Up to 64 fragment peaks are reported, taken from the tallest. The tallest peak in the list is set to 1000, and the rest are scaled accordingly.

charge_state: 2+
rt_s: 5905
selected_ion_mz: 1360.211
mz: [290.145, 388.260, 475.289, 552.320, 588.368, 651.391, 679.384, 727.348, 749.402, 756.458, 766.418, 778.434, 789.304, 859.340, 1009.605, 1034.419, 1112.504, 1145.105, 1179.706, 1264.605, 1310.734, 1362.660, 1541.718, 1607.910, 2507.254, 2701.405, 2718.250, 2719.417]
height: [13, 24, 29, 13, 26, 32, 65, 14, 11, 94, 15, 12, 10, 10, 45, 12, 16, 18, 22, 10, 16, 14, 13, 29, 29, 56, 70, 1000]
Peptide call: IVGYFVSGC(pam)DPSIMGIGPVPAISGALK [90%]
Bonds covered: 11 of 26
Protein match: 3-ketoacyl-CoA thiolase, mitochondrial (ACAA2, P42765)
Taxon: Homo sapiens
Annotated peaks:
388.260 → y4
475.289 → y5
588.368 → y6
756.458 → y8
1009.605 → y11
1179.706 → y13
1310.734 → y14
1607.910 → y17
2507.254 → y25
679.384 → b6
766.418 → b7
1112.504 → b10
2719.417 → p

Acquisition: Sample organism: Homo sapiens. Experimental condition: material: cerebral cortex; clinical group: Alzheimer disease; extract: sarkosyl-insoluble fraction. For digestion, trypsin was used. Instrument | timsTOF Pro.